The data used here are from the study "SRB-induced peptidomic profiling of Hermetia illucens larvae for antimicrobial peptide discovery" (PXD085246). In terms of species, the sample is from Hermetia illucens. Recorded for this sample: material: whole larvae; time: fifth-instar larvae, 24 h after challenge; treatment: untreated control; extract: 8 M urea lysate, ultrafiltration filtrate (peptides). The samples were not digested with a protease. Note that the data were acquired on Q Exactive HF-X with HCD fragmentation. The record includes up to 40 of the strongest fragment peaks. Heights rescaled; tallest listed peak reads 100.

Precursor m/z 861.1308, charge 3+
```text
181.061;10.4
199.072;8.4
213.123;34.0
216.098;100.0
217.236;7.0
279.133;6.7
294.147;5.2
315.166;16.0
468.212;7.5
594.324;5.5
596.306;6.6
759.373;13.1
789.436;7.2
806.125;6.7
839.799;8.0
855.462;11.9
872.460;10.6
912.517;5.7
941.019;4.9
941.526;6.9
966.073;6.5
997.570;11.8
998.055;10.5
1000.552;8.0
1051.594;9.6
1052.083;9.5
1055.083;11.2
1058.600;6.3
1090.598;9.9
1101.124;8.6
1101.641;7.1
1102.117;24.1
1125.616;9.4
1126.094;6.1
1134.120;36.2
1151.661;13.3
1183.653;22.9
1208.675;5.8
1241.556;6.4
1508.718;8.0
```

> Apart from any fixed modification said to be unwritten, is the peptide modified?
Yes. Mods: oxidation on M23.

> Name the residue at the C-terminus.
Residue: methionine (M).

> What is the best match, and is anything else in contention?
SQVSADLGNRLAQQLKIYKSSKM(ox)
Match probability: 99%
Alternatives: none found

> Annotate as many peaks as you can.
b2	216.098
y20++	1134.120
y20-CH4SO++	1102.117
y21++	1183.653
b3	315.166
y6	759.373
b16++	855.462
y17++	997.570
y18++	1055.083
y7	872.460
y19++	1090.598
y20-NH3++	1125.616
b20++	1101.124
b2-NH3	199.072
y8	1000.552
prec-CH4SO+++	839.799
y4	468.212
y21+++	789.436
y16++ isotope	941.526
y5	596.306
y19-CH4SO++	1058.600
b22++	1208.675
y15++	912.517
y2	294.147
y16++	941.019